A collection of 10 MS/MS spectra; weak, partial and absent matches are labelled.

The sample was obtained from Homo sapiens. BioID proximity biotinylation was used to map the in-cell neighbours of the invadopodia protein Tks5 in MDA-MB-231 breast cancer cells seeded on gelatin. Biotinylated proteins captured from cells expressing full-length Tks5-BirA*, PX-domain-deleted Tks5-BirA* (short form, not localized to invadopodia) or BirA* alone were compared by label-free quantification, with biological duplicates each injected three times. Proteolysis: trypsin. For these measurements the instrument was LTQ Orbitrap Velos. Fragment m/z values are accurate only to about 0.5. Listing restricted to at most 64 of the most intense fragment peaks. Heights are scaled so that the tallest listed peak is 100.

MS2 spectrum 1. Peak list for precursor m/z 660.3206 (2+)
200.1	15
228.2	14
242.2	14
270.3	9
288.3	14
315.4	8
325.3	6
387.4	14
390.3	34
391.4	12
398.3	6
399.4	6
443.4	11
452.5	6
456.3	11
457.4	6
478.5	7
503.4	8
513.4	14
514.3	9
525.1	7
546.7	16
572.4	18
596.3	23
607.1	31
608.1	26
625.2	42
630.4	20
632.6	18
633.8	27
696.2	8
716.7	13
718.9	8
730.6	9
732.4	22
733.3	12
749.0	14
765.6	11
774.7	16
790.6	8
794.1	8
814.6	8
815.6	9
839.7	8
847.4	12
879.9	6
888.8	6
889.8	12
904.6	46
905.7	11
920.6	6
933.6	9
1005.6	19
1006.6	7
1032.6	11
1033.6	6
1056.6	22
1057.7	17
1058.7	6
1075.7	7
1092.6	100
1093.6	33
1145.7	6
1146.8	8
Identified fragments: {"288.3": "y2 +LR", "387.4": "y3 +V", "572.4": "y5 +GQ", "732.4": "y6 +C[Carbamidomethyl]", "847.4": "y7 +D", "904.6": "y8 +G", "1005.6": "y9 +T", "503.4": "y9²⁺", "1092.6": "y10 +S", "596.3": "y11²⁺ +V", "228.2": "b2 +[Carbamidomethyl]-AV", "315.4": "b3 +S", "1032.6": "b10", "1145.7": "b11 +L", "270.3": "y2-H2O", "398.3": "b4-H2O", "733.3": "y6+i", "905.7": "y8+i", "1006.6": "y9+i", "1033.6": "b10+i", "1093.6": "y10+i"}
Potential peptides:
#1 [Carbamidomethyl]-AVSTGDC[Carbamidomethyl]GQVLR (confidence 65%)

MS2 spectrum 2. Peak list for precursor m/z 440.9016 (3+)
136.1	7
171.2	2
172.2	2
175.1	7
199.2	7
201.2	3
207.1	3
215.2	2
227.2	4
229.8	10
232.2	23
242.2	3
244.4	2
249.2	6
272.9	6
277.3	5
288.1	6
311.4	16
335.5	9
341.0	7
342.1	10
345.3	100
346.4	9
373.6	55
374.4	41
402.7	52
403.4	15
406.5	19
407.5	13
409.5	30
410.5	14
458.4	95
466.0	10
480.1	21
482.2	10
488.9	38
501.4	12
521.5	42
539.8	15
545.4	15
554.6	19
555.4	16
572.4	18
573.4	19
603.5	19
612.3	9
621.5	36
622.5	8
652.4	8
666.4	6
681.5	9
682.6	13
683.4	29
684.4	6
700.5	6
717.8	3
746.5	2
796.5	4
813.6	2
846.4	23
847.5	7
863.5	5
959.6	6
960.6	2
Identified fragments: {"175.1": "y1 +R", "232.2": "y2 +G", "345.3": "y3 +I", "458.4": "y4 +L", "229.8": "y4²⁺", "621.5": "y5 +Y", "311.4": "y5²⁺", "700.5": "b6", "863.5": "b7 +Y", "488.9": "b8²⁺ +L", "545.4": "b9²⁺ +I", "215.2": "y2-NH3", "482.2": "b4-H2O", "480.1": "b8-H2O²⁺", "136.1": "imm(Y)", "622.5": "y5+i"}
Potential peptides:
#1 QKAD[Carbamidomethyl]EAYLIGR (confidence 25%)
#2 QK[Carbamidomethyl]ADEAYLIGR (confidence 20%)
#3 [Carbamidomethyl]-QKADEAYLIGR (confidence 20%)
#4 QKADE[Carbamidomethyl]AYLIGR (confidence 5%)
Same sequence; the site is what is uncertain.

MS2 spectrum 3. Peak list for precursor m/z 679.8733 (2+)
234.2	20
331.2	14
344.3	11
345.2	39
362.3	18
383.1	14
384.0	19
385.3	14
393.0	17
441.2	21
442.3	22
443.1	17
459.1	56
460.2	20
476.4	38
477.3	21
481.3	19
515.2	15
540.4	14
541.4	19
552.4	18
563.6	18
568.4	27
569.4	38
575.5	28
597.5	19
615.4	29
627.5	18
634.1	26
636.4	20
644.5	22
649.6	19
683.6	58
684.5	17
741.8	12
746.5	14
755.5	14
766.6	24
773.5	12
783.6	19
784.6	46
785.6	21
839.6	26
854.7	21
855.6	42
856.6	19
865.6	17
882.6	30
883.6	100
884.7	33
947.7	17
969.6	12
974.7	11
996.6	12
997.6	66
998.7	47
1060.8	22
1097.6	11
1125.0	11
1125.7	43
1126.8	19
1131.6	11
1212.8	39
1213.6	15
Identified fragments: {"234.2": "y2 +SK", "362.3": "y3 +Q", "476.4": "y4 +N", "575.5": "y5 +V", "974.7": "y9", "569.4": "b5", "683.6": "b6 +N", "784.6": "b7 +T", "393.0": "b7²⁺", "883.6": "b8 +V", "997.6": "b9 +N", "1125.7": "b10 +Q", "563.6": "b10²⁺", "1212.8": "b11 +S", "773.5": "y7-NH3", "766.6": "b7-H2O", "865.6": "b8-H2O", "541.4": "a5", "969.6": "a9", "552.4": "b5-NH3 or y10²⁺", "684.5": "b6+i", "785.6": "b7+i", "884.7": "b8+i", "998.7": "b9+i", "1126.8": "b10+i", "1213.6": "b11+i"}
Potential peptides:
#1 RVQ[Deamidated]ALNTVNQSK (confidence 85%)
#2 RVQALN[Deamidated]TVNQSK (confidence 10%)
Same sequence; the site is what is uncertain.
PTMs: deamidation on Q3
Error: +0.5 ppm
Backbone bonds with an ion: 8 of 11
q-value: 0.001
Source protein: SH3 and PX domain-containing protein 2A (SH3PXD2A, Q5TCZ1)

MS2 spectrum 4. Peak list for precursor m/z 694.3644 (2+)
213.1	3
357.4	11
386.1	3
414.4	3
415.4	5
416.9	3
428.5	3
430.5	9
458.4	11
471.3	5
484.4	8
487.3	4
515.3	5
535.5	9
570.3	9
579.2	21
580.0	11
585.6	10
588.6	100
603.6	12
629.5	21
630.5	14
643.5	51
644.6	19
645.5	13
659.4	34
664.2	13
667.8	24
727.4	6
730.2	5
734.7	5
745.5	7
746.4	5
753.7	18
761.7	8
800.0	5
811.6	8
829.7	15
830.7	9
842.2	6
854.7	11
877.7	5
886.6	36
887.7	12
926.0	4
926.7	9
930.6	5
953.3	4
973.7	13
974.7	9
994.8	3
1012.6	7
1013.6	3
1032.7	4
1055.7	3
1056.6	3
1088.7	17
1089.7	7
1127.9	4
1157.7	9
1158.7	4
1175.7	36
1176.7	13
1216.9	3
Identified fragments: {"357.4": "y3 +PIK", "458.4": "y4 +T", "643.5": "y6 +GQ", "829.7": "y7 +W", "886.6": "y8 +G", "973.7": "y9 +S", "487.3": "y9²⁺", "1088.7": "y10 +N[Deamidated]", "1175.7": "y11 +S", "588.6": "y11²⁺", "415.4": "b4", "745.5": "b7 +SGW", "930.6": "b9 +GQ", "811.6": "y7-H2O", "1157.7": "y11-H2O", "484.4": "b5-H2O", "727.4": "b7-H2O", "644.6": "y6+i", "830.7": "y7+i", "887.7": "y8+i", "974.7": "y9+i", "1089.7": "y10+i", "1176.7": "y11+i"}
Potential peptides:
#1 VLSN[Deamidated]SGWGQTPIK (confidence 98%)
PTMs: deamidation on N4
Error: -0.1 ppm
Backbone bonds with an ion: 8 of 12
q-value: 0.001
Source protein: Trinucleotide repeat-containing gene 6A protein (TNRC6A, Q8NDV7)

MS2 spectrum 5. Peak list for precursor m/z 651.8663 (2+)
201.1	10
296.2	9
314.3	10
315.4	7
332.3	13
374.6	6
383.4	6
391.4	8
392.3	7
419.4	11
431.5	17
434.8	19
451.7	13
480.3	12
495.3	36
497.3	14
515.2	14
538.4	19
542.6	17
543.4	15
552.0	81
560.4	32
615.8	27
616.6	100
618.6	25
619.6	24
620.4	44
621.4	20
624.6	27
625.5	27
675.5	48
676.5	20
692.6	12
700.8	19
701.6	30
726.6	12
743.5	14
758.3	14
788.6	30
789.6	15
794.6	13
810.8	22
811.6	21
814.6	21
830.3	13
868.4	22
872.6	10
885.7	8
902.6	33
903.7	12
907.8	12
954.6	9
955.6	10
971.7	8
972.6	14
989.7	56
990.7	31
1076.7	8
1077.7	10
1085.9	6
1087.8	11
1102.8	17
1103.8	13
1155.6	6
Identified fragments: {"332.3": "y2 +K[Carbamidomethyl]K", "431.5": "y3 +V", "560.4": "y4 +E", "675.5": "y5 +D", "788.6": "y6 +L", "902.6": "y7 +N", "989.7": "y8 +S", "495.3": "y8²⁺", "1102.8": "y9 +L", "552.0": "y9²⁺", "201.1": "b2 +SL", "314.3": "b3 +L", "743.5": "b7", "872.6": "b8 +E", "885.7": "y7-NH3", "972.6": "y8-NH3", "296.2": "b3-H2O", "383.4": "b4-H2O", "497.3": "b5-H2O", "954.6": "b9-NH3", "676.5": "y5+i", "789.6": "y6+i", "903.7": "y7+i", "990.7": "y8+i", "1103.8": "y9+i"}
Potential peptides:
#1 SLLSNLDEVK[Carbamidomethyl]K (confidence 70%)

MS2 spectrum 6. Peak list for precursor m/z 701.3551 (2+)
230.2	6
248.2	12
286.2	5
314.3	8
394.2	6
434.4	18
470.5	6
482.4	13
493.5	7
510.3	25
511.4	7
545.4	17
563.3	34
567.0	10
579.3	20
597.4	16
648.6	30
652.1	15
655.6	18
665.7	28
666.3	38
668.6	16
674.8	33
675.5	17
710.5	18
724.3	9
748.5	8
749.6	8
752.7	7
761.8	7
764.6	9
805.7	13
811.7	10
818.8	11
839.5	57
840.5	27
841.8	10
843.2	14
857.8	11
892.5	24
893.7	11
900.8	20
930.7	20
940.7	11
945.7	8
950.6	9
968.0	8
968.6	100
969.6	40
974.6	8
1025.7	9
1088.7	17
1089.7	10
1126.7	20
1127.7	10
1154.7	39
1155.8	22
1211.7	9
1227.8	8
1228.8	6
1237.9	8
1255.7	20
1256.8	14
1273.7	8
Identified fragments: {"248.2": "y2 +TK", "434.4": "y3 +W", "563.3": "y4 +E", "892.5": "y7 +SLE", "1088.7": "y9 +PV", "314.3": "b2 +[Formyl]-RE", "510.3": "b4 +PV", "597.4": "b5 +S", "710.5": "b6 +L", "839.5": "b7 +E", "968.6": "b8 +E", "1154.7": "b9 +W", "1255.7": "b10 +T", "230.2": "y2-H2O", "974.6": "y8-NH3", "394.2": "b3-NH3", "493.5": "b4-NH3", "579.3": "b5-H2O", "950.6": "b8-H2O", "1237.9": "b10-H2O", "286.2": "a2", "482.4": "a4", "1126.7": "a9", "1227.8": "a10", "511.4": "b4+i", "840.5": "b7+i", "893.7": "y7+i", "969.6": "b8+i", "1089.7": "y9+i", "1155.8": "b9+i", "1256.8": "b10+i"}
Potential peptides:
#1 [Formyl]-REPVSLEEWTK (confidence 85%)
PTMs: formylation on the N-terminus
Error: +1.5 ppm
Backbone bonds with an ion: 8 of 10
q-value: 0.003
Source protein: TBC1 domain family member 15 (TBC1D15, Q8TC07)

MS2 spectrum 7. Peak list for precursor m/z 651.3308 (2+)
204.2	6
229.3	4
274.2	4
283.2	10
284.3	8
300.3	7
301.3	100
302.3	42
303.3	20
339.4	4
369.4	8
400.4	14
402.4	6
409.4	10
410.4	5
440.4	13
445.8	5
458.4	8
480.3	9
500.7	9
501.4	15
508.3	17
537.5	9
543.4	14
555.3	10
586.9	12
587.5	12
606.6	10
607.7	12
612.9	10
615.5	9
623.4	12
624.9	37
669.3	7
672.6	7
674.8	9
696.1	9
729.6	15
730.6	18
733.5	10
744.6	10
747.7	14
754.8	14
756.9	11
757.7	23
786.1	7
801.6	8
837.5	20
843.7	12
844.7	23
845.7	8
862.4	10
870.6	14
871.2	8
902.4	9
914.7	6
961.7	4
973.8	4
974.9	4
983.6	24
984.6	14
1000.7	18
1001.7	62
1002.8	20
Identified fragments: {"204.2": "y2 +GK", "301.3": "y3 +P", "400.4": "y4 +V", "501.4": "y5 +T", "747.7": "y7 +VF", "844.7": "y8 +D[Dehydrated]", "1000.7": "y10 +GV", "458.4": "b4", "555.3": "b5 +D[Dehydrated]", "801.6": "b7 +VF", "902.4": "b8 +T", "1001.7": "b9 +V", "283.2": "y3-H2O", "729.6": "y7-H2O", "440.4": "b4-H2O", "537.5": "b5-H2O", "274.2": "a2", "983.6": "b9-H2O or y10-NH3", "845.7": "y8+i", "1002.8": "b9+i"}
Potential peptides:
#1 DWGVD[Dehydrated]VFTVPGK (confidence 65%)
#2 D[Dehydrated]WGVDVFTVPGK (confidence 10%)
Same sequence; the site is what is uncertain.

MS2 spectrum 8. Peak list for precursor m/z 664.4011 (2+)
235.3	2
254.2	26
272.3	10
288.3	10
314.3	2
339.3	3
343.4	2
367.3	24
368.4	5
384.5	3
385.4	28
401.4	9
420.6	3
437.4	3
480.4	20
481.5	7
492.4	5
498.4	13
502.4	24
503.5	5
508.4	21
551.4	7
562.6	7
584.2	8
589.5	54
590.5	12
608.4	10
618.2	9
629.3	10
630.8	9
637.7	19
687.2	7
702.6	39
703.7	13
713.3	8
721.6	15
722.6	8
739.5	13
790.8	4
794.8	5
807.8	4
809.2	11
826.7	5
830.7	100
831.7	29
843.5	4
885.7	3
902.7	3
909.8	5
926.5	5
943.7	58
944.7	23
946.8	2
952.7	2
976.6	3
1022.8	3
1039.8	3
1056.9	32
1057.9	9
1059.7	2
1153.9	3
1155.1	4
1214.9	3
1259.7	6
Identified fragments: {"288.3": "y2 +LR", "401.4": "y3 +L", "502.4": "y4 +T", "589.5": "y5 +S", "702.6": "y6 +L", "830.7": "y7 +Q", "943.7": "y8 +I", "1056.9": "y9 +L", "272.3": "b2 +[Acetyl]-TQ", "385.4": "b3 +L", "498.4": "b4 +I", "739.5": "b6 +QL", "826.7": "b7 +S", "1153.9": "b10 +TLL", "384.5": "y3-NH3", "1039.8": "y9-NH3", "254.2": "b2-H2O", "367.3": "b3-H2O", "480.4": "b4-H2O", "608.4": "b5-H2O", "721.6": "b6-H2O", "1022.8": "b9-H2O", "503.5": "y4+i", "590.5": "y5+i", "703.7": "y6+i", "831.7": "y7+i", "944.7": "y8+i", "1057.9": "y9+i"}
Potential peptides:
#1 [Acetyl]-TQLIQLSTLLR (confidence 80%)

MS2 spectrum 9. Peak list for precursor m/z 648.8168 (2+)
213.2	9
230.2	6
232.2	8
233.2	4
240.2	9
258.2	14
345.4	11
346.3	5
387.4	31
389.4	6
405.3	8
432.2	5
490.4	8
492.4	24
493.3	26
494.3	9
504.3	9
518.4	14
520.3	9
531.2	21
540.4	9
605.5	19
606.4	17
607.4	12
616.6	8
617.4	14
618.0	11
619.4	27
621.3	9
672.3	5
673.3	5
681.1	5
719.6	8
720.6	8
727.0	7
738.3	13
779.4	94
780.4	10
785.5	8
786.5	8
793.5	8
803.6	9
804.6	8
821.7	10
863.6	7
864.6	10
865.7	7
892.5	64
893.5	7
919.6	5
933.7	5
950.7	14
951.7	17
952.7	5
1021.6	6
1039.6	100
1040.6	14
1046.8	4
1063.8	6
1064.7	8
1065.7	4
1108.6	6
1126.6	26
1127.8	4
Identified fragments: {"389.4": "y3 +LTR", "504.3": "y4 +D", "619.4": "y5 +D", "779.4": "y6 +C[Carbamidomethyl]", "892.5": "y7 +L", "1039.6": "y8 +F", "520.3": "y8²⁺", "1126.6": "y9 +S", "258.2": "b2 +[Carbamidomethyl]-IS", "405.3": "b3 +F", "518.4": "b4 +L", "793.5": "b6 +C[Carbamidomethyl]D", "1108.6": "y9-H2O", "240.2": "b2-H2O", "387.4": "b3-H2O", "230.2": "a2", "490.4": "a4", "780.4": "y6+i", "893.5": "y7+i", "1040.6": "y8+i", "1127.8": "y9+i"}
Potential peptides:
#1 [Carbamidomethyl]-ISFLC[Carbamidomethyl]DDLTR (confidence 85%)
PTMs: carbamidomethylation on the N-terminus and carbamidomethylation on C5
Error: +0.8 ppm
Backbone bonds with an ion: 7 of 9
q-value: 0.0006
Source protein: CUB domain-containing protein 1 (CDCP1, Q9H5V8)

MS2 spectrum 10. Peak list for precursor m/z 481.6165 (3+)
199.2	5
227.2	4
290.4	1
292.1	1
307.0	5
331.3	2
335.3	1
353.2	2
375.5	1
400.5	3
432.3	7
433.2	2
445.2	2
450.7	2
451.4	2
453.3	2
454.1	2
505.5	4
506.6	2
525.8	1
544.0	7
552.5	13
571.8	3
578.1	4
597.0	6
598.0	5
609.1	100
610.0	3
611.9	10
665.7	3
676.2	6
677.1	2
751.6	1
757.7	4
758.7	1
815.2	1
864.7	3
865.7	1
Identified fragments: {"432.3": "y4", "552.5": "y10²⁺", "609.1": "y11²⁺ +I", "665.7": "y12²⁺ +I", "227.2": "b2 +LI", "864.7": "b8", "433.2": "y4+i", "865.7": "b8+i"}
Potential peptides:
#1 LIIGD[Dehydrated]KEIFGISR (confidence 50%)
#2 LIIGDKE[Dehydrated]IFGISR (confidence 40%)
Same sequence; the site is what is uncertain.
Source protein: Bifunctional ligase/repressor BirA (birA, P06709)